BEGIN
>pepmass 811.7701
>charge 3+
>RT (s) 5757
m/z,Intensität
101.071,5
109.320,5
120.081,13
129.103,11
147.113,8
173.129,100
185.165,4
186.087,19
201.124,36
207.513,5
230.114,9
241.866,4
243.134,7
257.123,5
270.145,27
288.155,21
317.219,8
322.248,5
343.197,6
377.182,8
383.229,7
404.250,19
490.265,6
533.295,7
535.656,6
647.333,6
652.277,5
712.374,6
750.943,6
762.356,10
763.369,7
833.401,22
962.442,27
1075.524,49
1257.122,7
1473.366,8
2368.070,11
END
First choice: SISLFTQIIANAVIEADNESGLK
Conf.: 99%
Alternatives: none close
Formula: C107H177N27O37
Calculated monoisotopic mass: 2432.2799 Da
Mass error: +3.5 ppm
Stretches of unproven order: S1-I2, L4-V13, G21-L22
Identified fragments: y_1 147.11, y_3 317.22, y_4 404.25, y_5 533.30, y_6 647.33, y_7 762.36, y_8 833.40, y_9 962.44, y_10 1075.52, b_2 201.12, b_3 288.16, y_1-H2O 129.10, b_3-H2O 270.15, b_4-H2O 383.23, a_2 173.13, int AN 186.09, int TQ 230.11, int IE 243.13, int ANA 257.12, int TQI 343.20, int FTQ 377.18, int LFTQ 490.27, immonium Q 101.07, immonium F 120.08

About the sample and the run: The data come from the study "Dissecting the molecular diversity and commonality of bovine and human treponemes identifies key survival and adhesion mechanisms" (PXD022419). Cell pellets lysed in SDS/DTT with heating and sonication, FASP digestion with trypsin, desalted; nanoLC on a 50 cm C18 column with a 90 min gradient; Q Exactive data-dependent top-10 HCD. Sample conditions: material: cell pellet. Proteolysis: trypsin. Run on Q Exactive.